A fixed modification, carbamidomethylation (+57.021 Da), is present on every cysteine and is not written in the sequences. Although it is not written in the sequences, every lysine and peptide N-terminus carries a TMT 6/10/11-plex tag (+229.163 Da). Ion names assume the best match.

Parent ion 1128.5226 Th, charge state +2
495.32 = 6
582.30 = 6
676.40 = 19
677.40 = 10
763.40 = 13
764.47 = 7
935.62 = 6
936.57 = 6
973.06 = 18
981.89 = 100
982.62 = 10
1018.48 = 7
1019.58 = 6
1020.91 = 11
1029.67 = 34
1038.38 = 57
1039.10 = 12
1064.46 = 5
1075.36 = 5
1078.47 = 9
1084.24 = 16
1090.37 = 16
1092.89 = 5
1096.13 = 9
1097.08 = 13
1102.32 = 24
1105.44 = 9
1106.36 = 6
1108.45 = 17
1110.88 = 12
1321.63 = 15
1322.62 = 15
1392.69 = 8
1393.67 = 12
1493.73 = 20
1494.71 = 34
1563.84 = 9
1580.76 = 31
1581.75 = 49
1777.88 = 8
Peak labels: 676.40 is y6, 677.40 is y6+i, 763.40 is y7, 764.47 is y7+i, 935.62 is y9, 1018.48 is b7, 1064.46 is y10, 1105.44 is b8, 1106.36 is b8+i, 1321.63 is b10, 1322.62 is b10+i, 1392.69 is b11, 1493.73 is b12, 1563.84 is b13-17, 1580.76 is b13
Sequence: EETEGNESSEATSPVNAIY
Probability correct: 0.90
PTMs: only the fixed ones; Error: +1.2 ppm; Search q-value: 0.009; Species: Mus musculus; Peptide ends: one end was not made by the enzyme

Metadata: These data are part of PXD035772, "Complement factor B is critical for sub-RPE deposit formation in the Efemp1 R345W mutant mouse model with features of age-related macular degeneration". Taxonomy: Mus musculus. Protease used: trypsin. How were the spectra acquired? On Orbitrap Fusion Lumos, using CID. Fragments were measured at unit resolution, so match them within 0.5 m/z.